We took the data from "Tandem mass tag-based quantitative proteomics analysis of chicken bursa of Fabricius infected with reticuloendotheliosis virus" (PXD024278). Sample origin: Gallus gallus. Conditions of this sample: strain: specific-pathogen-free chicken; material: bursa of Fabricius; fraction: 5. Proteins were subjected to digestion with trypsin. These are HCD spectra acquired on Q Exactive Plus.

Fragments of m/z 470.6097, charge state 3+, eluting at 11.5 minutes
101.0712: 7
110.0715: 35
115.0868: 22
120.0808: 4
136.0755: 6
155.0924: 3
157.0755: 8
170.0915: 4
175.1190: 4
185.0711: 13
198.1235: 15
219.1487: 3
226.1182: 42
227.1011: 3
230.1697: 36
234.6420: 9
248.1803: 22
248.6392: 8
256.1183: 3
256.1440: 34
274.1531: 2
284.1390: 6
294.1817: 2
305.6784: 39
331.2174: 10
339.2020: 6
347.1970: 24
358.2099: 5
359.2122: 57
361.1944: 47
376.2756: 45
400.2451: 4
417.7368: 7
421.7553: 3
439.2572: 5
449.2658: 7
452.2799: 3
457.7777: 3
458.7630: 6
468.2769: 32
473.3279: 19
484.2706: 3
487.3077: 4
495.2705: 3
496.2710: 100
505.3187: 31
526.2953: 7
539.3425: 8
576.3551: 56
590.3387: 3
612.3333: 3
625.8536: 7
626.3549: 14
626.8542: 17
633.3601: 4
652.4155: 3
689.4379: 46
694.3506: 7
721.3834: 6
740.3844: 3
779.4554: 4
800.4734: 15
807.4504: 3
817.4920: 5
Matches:
- [TMT6plex]-EHPQLAEK[TMT6plex] [confident, 99%]
Modifications: a TMT 6/10/11-plex tag on the N-terminus and a TMT 6/10/11-plex tag on K8 | Molecular formula: C57[13C]8H106N14[15N]2O18 | Monoisotopic mass: 1408.8080 Da | Precursor error: -0.5 ppm | Explained intensity: 64% | Bonds covered: 7 of 7 | Protein: Transport and golgi organization 6 homolog (TMCO7, A0A8V0XW65) | Taxon: Gallus gallus | Neutral mass: 1408.807 Da | Residues whose order the peaks leave open: none
Labelled peaks: imm Q (101.0712); imm H (110.0715); int(PQ-CO) (198.1235); int(PQ) (226.1182); intact tag (230.1697); b(2)++ (248.6392); a(1) (331.2174); int(PQL) (339.2020); b(1) (359.2122); b(4)++ (361.1944); y(1) (376.2756); y(5)-H2O++ (400.2451); b(5)++ (417.7368); y(6)-NH3++ (449.2658); y(6)++ (457.7777); a(2) (468.2769); y(2)-H2O (487.3077); b(2) (496.2710); y(2) (505.3187); y(3) (576.3551); y(4) (689.4379); b(4) (721.3834); y(5)-NH3 (800.4734); y(5) (817.4920)